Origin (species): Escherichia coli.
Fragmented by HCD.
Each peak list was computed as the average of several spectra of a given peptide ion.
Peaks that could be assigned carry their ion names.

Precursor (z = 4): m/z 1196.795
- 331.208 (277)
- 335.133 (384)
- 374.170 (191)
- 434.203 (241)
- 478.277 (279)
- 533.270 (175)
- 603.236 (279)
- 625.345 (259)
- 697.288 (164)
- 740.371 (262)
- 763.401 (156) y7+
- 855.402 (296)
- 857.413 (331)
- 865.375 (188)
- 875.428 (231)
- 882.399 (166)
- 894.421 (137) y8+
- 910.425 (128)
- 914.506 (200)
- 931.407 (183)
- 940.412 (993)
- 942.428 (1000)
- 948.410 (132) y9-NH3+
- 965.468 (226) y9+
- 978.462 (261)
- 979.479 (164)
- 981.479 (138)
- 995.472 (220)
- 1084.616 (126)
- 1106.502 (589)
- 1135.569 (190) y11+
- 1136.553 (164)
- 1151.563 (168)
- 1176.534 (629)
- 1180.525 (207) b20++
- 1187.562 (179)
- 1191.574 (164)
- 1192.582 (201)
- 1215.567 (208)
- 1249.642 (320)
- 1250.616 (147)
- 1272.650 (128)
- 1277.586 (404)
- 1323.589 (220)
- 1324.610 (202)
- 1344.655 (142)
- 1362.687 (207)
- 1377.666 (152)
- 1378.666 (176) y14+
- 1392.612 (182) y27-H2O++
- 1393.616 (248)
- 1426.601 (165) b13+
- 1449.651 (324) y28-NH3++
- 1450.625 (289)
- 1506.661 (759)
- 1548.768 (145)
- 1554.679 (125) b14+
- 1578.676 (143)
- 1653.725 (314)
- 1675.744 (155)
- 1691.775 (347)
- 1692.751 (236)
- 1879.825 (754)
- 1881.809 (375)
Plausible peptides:
#1 DQSQEDPREAQAAQWELN[Deamidated]YVALDGNIGC[Carbamidomethyl]M[Oxidation]VN[Deamidated]GAGLAMGTMDIVK (speculative)
#2 DQSQEDPREAQAAQWELNYVALDGN[Deamidated]IGC[Carbamidomethyl]M[Oxidation]VN[Deamidated]GAGLAMGTMDIVK (speculative)
#3 DQSQEDPREAQAAQWELN[Deamidated]YVALDGN[Deamidated]IGC[Carbamidomethyl]M[Oxidation]VNGAGLAMGTMDIVK (speculative)
Localization is not certain.